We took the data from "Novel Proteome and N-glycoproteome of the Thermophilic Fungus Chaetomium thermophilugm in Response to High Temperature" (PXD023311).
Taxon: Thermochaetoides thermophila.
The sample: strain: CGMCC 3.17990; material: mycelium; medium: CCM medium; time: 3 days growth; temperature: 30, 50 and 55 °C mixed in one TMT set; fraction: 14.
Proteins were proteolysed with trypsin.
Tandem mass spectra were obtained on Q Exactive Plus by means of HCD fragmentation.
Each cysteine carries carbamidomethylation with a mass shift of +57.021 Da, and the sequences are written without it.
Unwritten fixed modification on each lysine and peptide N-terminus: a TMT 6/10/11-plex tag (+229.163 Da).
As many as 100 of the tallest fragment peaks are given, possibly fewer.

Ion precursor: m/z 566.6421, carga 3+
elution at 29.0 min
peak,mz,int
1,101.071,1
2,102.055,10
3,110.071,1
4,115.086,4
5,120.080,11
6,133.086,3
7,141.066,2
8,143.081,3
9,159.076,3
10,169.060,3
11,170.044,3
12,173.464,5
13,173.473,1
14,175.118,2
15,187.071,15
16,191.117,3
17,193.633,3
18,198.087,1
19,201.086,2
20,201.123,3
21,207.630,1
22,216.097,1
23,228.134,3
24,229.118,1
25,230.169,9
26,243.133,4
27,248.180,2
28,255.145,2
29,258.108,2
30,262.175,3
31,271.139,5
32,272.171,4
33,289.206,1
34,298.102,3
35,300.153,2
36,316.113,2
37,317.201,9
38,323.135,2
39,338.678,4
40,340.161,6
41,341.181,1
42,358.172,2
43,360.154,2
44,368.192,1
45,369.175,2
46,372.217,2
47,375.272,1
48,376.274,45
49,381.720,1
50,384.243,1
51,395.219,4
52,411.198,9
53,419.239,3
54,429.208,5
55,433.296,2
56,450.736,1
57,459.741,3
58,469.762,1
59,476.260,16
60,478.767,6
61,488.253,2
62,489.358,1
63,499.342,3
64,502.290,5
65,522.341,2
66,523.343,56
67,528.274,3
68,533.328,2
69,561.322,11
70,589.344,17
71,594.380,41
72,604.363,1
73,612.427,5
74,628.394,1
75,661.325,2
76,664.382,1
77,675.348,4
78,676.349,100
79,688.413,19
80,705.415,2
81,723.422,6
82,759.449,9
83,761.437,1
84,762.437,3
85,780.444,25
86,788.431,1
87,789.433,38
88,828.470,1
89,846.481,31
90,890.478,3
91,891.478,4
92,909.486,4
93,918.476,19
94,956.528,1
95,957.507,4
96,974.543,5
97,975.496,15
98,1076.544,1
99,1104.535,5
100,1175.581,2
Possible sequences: {"SPFDLEGEAFK": 0.99}
Formula: C73[13C]8H122N14[15N]2O23
Monoisotopic mass: 1696.9078 Da
Cleavages seen: 9 of 10
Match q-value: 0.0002
Organism: Chaetomium thermophilum
Measured neutral mass: 1696.904 Da
Order not shown by the fragments: P2-F3
Ion assignments: 676.349 -> b4; 523.343 -> y2; 376.274 -> y1; 594.380 -> y3; 789.433 -> b5; 780.444 -> y5; 918.476 -> b6; 975.496 -> b7; 187.071 -> internal EG; 120.080 -> imm. F; 561.322 -> b3; 102.055 -> imm. E; 317.201 -> b1; 230.169 -> whole tag; 723.422 -> y4; 1104.535 -> b8; 909.486 -> y6; 891.478 -> y6-H2O; 243.133 -> internal LE; 890.478 -> a6; 159.076 -> internal EG-CO; 298.102 -> internal EGE-H2O; 262.175 -> y2 2+; 762.437 -> y5-H2O; 169.060 -> internal EG-H2O; 201.123 -> internal DL-CO; 258.108 -> internal GEA; 360.154 -> internal PFD; 533.328 -> a3; 1175.581 -> b9; 705.415 -> y4-H2O; 300.153 -> internal LEG; 201.086 -> internal EA; 316.113 -> internal EGE; 229.118 -> internal DL; 1076.544 -> a8; 289.206 -> a1; 761.437 -> a5; 381.720 -> y5-H2O 2+